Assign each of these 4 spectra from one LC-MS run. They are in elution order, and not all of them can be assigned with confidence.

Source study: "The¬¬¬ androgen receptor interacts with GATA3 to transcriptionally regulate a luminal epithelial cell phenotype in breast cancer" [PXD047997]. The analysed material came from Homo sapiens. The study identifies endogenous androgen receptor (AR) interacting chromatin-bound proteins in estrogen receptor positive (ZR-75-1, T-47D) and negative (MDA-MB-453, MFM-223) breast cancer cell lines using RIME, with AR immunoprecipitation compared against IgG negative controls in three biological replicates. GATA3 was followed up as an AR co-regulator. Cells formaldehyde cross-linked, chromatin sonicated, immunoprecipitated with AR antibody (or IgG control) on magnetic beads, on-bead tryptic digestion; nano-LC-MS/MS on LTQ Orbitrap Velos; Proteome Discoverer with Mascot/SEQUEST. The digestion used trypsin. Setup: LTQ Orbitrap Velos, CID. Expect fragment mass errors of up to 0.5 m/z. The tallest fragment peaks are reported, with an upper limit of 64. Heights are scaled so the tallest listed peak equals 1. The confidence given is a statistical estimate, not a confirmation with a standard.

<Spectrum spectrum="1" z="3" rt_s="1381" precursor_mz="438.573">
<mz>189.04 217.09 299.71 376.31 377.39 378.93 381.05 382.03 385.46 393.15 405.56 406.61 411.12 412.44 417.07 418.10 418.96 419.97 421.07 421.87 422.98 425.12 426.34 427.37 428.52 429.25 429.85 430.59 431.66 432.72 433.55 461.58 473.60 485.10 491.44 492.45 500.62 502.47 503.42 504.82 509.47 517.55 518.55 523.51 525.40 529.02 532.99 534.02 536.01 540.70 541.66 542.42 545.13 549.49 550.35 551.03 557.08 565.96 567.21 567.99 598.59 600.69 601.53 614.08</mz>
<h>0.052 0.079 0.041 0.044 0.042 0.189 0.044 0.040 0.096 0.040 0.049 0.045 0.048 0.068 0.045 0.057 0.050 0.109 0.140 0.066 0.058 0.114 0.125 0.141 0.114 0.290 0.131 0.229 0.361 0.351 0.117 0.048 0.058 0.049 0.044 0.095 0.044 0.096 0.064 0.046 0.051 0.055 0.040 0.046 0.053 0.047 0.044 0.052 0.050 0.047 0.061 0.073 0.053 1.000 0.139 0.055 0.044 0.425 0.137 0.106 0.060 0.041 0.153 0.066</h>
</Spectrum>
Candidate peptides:
- ILNLLSPSDGER: 45%
Ion assignments:
419.97,b8 2+
426.34,a4
430.59,y8 2+
549.49,b5-H2O
550.35,b5-H2O isotope

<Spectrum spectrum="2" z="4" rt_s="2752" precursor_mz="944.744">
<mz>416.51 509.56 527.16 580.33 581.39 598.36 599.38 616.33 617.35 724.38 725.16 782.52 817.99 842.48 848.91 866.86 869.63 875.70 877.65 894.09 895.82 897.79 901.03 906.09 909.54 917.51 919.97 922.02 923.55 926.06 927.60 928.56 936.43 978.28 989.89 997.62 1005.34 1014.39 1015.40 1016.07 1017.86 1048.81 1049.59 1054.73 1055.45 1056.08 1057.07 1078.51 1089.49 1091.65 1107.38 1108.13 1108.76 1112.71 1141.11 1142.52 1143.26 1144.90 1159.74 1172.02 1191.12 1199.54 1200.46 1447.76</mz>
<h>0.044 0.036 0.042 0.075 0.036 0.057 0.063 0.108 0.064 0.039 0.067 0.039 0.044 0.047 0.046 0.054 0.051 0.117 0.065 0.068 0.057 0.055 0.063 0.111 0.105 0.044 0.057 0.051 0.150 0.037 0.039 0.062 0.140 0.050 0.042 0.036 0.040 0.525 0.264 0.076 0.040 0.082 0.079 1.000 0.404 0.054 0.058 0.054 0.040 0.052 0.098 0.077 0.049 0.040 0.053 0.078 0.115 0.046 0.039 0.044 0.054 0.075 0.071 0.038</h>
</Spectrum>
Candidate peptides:
- TPASSTAPPISSGPGALASVPASHPAHGLAPHESQLHLK: 90%
Elemental formula: C166H263N49O52
Calculated monoisotopic mass: 3774.9442 Da
Intensity explained: 19%
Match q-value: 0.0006
Ion assignments:
598.36,b7-H2O
616.33,b7
875.70,b20 2+
923.55,b10
1014.39,y19 2+
1107.38,y21 2+
1159.74,y10

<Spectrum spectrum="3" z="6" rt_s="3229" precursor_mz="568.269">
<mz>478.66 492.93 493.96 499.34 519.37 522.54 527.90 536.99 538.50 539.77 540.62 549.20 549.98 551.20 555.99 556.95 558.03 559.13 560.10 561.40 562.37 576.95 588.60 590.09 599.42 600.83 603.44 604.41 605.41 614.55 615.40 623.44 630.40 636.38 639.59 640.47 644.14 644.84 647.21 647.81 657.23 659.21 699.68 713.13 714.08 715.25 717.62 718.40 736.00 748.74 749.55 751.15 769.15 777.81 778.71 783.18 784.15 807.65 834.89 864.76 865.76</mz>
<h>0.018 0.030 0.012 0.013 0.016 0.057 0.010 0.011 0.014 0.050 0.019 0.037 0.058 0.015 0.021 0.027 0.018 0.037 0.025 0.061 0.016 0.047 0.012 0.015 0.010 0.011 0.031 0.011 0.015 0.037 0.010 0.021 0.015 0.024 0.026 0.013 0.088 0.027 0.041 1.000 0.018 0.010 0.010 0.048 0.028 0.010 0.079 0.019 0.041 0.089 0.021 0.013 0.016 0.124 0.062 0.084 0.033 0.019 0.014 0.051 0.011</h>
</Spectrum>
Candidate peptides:
- GDPHYSFNHPFSINNLMSSSEQQHKLDFK: 90%
Elemental formula: C151H218N42O47S
Calculated monoisotopic mass: 3403.5680 Da
Intensity explained: 3%
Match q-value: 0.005
Ion assignments:
783.18,y13 2+

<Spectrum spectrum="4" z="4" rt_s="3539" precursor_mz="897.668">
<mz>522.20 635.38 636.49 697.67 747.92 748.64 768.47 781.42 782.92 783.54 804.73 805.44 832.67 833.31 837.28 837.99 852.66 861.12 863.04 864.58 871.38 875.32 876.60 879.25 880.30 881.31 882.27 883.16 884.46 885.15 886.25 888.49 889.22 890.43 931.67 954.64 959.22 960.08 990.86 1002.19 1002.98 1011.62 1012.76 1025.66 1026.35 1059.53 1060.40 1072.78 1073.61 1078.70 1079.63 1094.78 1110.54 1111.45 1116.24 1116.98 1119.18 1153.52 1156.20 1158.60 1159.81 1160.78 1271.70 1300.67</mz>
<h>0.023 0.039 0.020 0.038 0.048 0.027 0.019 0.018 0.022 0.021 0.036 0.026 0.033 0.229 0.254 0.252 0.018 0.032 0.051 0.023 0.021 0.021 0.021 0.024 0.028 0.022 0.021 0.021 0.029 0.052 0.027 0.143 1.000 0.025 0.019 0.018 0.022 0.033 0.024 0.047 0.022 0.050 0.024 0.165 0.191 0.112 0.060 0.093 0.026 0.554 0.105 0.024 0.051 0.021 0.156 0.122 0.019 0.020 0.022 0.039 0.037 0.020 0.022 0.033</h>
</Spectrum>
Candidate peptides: unassigned